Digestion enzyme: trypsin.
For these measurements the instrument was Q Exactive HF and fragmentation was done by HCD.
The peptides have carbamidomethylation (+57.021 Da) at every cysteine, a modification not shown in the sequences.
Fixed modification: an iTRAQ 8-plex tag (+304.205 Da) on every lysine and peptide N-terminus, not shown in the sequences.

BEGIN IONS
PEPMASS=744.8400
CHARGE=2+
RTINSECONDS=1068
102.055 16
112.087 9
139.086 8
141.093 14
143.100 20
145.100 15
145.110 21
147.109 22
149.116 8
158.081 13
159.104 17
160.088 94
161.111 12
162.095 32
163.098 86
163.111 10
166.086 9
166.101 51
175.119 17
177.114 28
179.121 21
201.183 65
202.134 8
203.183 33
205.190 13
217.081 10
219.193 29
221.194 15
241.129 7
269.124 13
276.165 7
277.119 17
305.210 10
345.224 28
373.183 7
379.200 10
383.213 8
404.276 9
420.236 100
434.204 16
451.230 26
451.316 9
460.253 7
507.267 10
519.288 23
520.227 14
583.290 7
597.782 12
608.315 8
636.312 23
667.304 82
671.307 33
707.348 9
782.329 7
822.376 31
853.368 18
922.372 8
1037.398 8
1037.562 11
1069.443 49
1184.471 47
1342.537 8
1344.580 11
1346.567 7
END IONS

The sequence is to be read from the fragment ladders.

Precursor (2+) at m/z 744.8400: neutral mass 1487.665 Da.

Starting from water plus a proton (19.018), the y series reads from the C-terminus:
y1 166.086: +147.068 = F
y3 451.230: +285.144 = maybe E + R, or V + W; order not shown
y5 667.304: +216.074 = maybe D + T, or E + S; order not shown
y6 782.329: +115.025 = a mass that would fit D
y7 853.368: +71.039 = A
y9 1069.443: +216.075 = maybe D + T, or E + S; order not shown
Step from the last y ion to MH+: 419.23 = D with the terminal +304.21

Series: b; read from: N-terminus; start: a proton (1.007):
b1 420.236: +419.229 = D with the terminal +304.21
b2 507.267: +87.031 = S
b3 636.312: +129.045 = E
b4 707.348: +71.036 = A
b5 822.376: +115.028 = a mass that would fit D

So far the sequence reads DSEA(115.028 Da)(216.074 Da)(285.144 Da)F, with masses in place of the unread parts.

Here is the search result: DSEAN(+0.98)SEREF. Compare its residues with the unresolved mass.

115.028 Da is N(+0.98), whose residues add up to 115.027.
216.074 Da is SE, whose residues add up to 216.075.
285.144 Da is RE, whose residues add up to 285.144.
Total: 1487.668 Da calculated, 1487.665 Da from the precursor.

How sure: 99%
Identified fragments:
  166.086 y1
  451.230 y3
  667.304 y5
  782.329 y6
  853.368 y7
  1069.443 y9
  420.236 b1
  507.267 b2
  636.312 b3
  707.348 b4
  822.376 b5
  597.782 b8++
  277.119 y2-H2O
  434.204 y3-NH3
  608.315 a3
  373.183 int. SER
  102.055 imm. E
  112.087 imm. R-NH3
  305.210 cleaved tag